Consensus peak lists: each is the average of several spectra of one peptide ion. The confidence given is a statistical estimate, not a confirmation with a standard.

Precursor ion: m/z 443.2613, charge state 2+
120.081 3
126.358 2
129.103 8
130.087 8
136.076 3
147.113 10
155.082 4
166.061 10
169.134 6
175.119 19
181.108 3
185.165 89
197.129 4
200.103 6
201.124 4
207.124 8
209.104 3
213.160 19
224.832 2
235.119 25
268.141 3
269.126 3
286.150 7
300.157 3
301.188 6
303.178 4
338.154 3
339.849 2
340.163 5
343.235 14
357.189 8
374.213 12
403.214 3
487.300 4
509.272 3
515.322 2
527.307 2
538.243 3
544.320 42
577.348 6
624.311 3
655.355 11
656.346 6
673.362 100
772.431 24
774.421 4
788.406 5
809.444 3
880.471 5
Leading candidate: IVEGLAQR
Confidence: very high
Chemical formula: C38H68N12O12
Monoisotopic mass: 884.5080 Da
Explained intensity: 65%
Backbone bonds with an ion: 7 of 7
Protein match: Chaperone protein ClpB (clpB, P63284)
Protein's organism: Escherichia coli
Residues whose order the peaks leave open: none
Peak identities: y1 at 175.119, a2 at 185.165, int. AQ at 200.103, b2 at 213.160, y2-17 at 286.150, int. EGL at 300.157, y2 at 303.178, y3-17 at 357.189, y3 at 374.213, y4 at 487.300, y5 at 544.320, y6-18 at 655.355, y6 at 673.362, y7 at 772.431

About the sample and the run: The sample originates from Escherichia coli. Fragmentation by HCD.